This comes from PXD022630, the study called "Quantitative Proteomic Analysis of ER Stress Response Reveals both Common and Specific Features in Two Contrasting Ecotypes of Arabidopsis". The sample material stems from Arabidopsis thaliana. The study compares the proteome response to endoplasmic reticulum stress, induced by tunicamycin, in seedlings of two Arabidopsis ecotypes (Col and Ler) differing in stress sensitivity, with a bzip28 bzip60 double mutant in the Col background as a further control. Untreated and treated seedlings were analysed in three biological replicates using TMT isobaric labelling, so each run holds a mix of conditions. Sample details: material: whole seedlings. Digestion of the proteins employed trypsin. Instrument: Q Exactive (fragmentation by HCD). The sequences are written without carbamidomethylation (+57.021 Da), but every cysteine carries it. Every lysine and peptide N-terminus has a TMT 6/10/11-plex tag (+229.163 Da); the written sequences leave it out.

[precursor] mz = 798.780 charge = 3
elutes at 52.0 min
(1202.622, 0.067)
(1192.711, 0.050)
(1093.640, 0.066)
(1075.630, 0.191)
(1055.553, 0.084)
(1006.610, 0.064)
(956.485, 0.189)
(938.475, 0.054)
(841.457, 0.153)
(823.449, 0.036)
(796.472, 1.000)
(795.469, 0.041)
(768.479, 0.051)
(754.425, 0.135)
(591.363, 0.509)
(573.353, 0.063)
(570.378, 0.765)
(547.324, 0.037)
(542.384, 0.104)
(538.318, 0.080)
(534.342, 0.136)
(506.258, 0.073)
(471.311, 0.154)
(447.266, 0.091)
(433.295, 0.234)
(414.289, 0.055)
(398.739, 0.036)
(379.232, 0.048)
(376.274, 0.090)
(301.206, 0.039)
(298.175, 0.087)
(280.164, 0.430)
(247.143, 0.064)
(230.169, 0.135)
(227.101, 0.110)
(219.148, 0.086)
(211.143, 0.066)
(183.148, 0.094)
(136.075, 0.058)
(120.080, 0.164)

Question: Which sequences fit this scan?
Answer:
1. AIGVPEPLSVFVDSYGTGK (high)

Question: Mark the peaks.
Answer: imm F at 120.08; imm Y at 136.08; internal PL-CO at 183.15; internal PL at 211.14; internal VF-CO at 219.15; internal PE at 227.10; tag ion at 230.17; internal VF at 247.14; internal PLS-H2O at 280.16; internal PLS at 298.18; b1 at 301.21; y1 at 376.27; b2 at 414.29; y2 at 433.30; b3 at 471.31; y3 at 534.34; a4 at 542.38; b4 at 570.38; y4-H2O at 573.35; y4 at 591.36; y5 at 754.43; a6 at 768.48; b6 at 796.47; y6-H2O at 823.45; y6 at 841.46; y7-H2O at 938.48; y7 at 956.49; b8 at 1006.61; y8 at 1055.55; b9-H2O at 1075.63; b9 at 1093.64; b10 at 1192.71; y9 at 1202.62

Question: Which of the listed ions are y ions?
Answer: y1, y2, y3, y4, y5, y6, y7, y8 and y9.

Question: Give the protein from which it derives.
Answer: S-adenosylmethionine synthase 4 (METK4, Q9LUT2), residues 309 to 327.

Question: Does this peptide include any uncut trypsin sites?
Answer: Missed sites: 0.